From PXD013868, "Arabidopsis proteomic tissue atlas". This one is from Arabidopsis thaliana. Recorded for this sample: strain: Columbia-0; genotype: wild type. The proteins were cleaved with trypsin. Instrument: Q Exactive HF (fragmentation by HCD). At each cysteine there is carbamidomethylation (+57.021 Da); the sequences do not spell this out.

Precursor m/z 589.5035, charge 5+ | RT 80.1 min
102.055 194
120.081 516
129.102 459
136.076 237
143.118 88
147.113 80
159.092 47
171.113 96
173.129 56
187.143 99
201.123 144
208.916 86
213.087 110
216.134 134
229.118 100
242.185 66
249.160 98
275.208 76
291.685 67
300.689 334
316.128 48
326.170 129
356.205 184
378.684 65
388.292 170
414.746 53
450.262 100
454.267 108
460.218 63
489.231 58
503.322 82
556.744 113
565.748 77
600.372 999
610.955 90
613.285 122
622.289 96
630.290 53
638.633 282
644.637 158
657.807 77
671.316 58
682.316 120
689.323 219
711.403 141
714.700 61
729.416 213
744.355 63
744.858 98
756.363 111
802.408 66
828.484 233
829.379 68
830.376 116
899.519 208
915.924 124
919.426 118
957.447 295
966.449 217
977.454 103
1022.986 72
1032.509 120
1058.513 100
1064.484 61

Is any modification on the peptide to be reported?
Nope.

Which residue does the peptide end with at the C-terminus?
It is lysine (K).

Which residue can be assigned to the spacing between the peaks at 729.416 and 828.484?
Gap of 99.068 observed, consistent with residue mass 99.068 for valine (V).

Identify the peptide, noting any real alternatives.
SKWESAIFEHHTTFETLAVEPDLKK
Est. probability: 99%

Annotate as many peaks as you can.
imm(E) 102.055; imm(F) 120.081; y1-H2O 129.102; internal AV-CO 143.118; y1 147.113; imm(W) 159.092; internal AV 171.113; internal VE-CO 201.123; internal PD 213.087; b2 216.134; internal VE 229.118; internal LK 242.185; y2 275.208; y5-H2O++ 291.685; y5++ 300.689; internal WE 316.128; internal VEP 326.170; y6-H2O++ 356.205; y3 388.292; y7++ 414.746; y8++ 450.262; internal PDLK 454.267; y4 503.322; y5 600.372; b15+++ 610.955; b16+++ 644.637; b6-H2O 671.316; b6 689.323; y6-H2O 711.403; y18+++ 714.700; y6 729.416; b7 802.408; y7 828.484; y8 899.519; b15++ 915.924; b16-H2O++ 957.447; b16++ 966.449; b17++ 1022.986; b18++ 1058.513

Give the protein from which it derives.
AAA-ATPase At1g43910 (At1g43910, Q9LP11), residues 191 to 215; the same sequence is also encoded elsewhere (other genes: 2).

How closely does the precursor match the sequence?
The expected m/z is 589.5036, making the error -0.1 ppm.

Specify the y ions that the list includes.
y1, y2, y3, y4, y5, y6, y7, y8 and y18.